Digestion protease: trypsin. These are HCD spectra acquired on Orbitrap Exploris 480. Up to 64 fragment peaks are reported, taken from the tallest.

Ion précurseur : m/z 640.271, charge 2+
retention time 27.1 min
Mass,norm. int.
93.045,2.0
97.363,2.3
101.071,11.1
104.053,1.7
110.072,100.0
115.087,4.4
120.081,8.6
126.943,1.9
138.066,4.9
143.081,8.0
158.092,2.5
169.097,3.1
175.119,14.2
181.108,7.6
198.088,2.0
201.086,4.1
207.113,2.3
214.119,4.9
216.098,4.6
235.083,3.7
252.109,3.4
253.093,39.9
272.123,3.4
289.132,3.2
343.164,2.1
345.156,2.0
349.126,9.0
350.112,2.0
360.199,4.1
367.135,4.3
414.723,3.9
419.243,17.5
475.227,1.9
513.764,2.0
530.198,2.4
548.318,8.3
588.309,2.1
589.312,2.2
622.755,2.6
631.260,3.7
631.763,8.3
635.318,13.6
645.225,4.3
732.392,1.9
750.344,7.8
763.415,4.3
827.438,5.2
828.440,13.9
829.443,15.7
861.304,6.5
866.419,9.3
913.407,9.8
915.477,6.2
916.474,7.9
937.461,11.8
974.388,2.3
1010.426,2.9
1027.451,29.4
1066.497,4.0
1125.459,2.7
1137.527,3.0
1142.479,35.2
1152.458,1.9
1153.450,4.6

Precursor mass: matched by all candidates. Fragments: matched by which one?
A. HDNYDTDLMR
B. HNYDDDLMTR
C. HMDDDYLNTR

A = HDNYDTDLMR. Matches among the b and y ions: 13 for A, 7 for B and 2 for C.

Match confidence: 0.99
Ion assignments: {"104.053": "imm. M", "110.072": "imm. H", "158.092": "y1-NH3", "175.119": "y1", "235.083": "b2-H2O", "253.093": "b2", "289.132": "y2-NH3", "349.126": "b3-H2O", "350.112": "b3-NH3", "367.135": "b3", "419.243": "y3", "530.198": "b4", "631.763": "precursor-NH3^2", "635.318": "y5", "645.225": "b5", "750.344": "y6", "861.304": "b7", "913.407": "y7", "974.388": "b8", "1010.426": "y8-NH3", "1027.451": "y8", "1125.459": "y9-NH3", "1142.479": "y9"}
Looks chimeric with: FSQSPAALDQGR, 2+, precursor 638.81. Ions: y3 360.199, y4 475.227, y5 588.309, y8 827.438